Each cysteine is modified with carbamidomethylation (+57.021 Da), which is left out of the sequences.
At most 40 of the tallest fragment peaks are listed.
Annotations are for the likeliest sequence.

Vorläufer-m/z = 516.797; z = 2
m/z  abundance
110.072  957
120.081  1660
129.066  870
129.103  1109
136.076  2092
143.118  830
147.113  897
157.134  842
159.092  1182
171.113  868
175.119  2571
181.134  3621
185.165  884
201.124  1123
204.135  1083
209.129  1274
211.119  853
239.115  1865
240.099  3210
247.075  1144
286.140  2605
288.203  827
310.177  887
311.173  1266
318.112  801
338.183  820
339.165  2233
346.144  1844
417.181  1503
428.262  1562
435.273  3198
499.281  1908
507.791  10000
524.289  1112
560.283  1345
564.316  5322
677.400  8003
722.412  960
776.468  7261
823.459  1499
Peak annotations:
* 120.08 = imm(F)
* 175.12 = y1
* 239.12 = b2-H2O
* 240.10 = b2-NH3
* 288.20 = y2
* 338.18 = b3-H2O
* 339.17 = b3-NH3
* 435.27 = y3
* 507.79 = precursor-H2O++
* 564.32 = y4
* 677.40 = y5
* 776.47 = y6
Peptide candidates:
- QQVLEFLR (0.99)
PTMs: none; Calculated monoisotopic mass: 1031.5764 Da; Intensity explained: 56%; Bond coverage: 6 of 7; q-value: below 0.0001; Residues the ladder does not order: none

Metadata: Derived from Moorella thermoacetica ATCC 39073. The sample: strain: ATCC 39073. Enzyme: trypsin. Spectra were recorded on Orbitrap Fusion Lumos using HCD fragmentation.